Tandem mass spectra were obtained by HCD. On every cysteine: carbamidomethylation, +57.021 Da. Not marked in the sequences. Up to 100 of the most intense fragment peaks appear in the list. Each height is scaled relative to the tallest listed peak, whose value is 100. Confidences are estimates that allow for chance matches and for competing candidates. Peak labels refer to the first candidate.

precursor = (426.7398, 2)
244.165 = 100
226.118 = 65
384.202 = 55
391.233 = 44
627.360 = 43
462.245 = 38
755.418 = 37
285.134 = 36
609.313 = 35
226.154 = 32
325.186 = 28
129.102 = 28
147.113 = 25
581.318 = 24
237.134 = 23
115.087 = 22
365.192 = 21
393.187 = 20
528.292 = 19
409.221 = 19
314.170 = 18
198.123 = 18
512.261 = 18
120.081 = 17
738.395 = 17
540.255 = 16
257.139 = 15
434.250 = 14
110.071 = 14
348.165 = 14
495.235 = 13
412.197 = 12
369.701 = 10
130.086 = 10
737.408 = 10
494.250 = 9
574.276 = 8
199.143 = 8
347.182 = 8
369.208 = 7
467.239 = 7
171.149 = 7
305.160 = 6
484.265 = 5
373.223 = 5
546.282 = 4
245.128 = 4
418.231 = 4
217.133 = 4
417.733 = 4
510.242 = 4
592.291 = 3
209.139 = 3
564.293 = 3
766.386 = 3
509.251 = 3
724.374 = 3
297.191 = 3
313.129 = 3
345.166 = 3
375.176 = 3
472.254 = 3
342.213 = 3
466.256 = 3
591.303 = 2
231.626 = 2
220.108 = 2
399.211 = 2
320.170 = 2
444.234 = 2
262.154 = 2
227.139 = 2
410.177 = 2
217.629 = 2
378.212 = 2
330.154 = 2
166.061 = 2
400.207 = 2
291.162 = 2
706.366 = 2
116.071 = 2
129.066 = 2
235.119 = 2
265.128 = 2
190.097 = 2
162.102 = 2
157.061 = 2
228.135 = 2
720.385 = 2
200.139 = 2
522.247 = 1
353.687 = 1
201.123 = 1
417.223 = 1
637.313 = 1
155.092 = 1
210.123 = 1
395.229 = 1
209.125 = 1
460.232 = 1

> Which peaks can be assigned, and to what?
147.113 -> y1, 244.165 -> y2, 391.233 -> y3, 528.292 -> y4, 627.360 -> y5, 755.418 -> y6, 378.212 -> y6^2, 226.118 -> b2, 325.186 -> b3, 462.245 -> b4, 231.626 -> b4^2, 609.313 -> b5, 305.160 -> b5^2, 706.366 -> b6, 353.687 -> b6^2, 129.102 -> y1-18, 130.086 -> y1-17, 226.154 -> y2-18, 227.139 -> y2-17, 373.223 -> y3-18, 738.395 -> y6-17, 369.701 -> y6-17^2, 444.234 -> b4-18, 591.303 -> b5-18, 592.291 -> b5-17, 198.123 -> a2, 297.191 -> a3, 434.250 -> a4, 581.318 -> a5, 417.733 -> p-18^2, 200.139 -> int. QV-28, 209.139 -> int. VH-28, 217.133 -> int. FP-28, 228.135 -> int. QV, 237.134 -> int. VH, 245.128 -> int. FP, 257.139 -> int. HF-28, 285.134 -> int. HF, 365.192 -> int. QVH, 384.202 -> int. VHF, 512.261 -> int. QVHF, 110.071 -> immonium H, 120.081 -> immonium F

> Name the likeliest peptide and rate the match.
1. PQVHFPK: 99%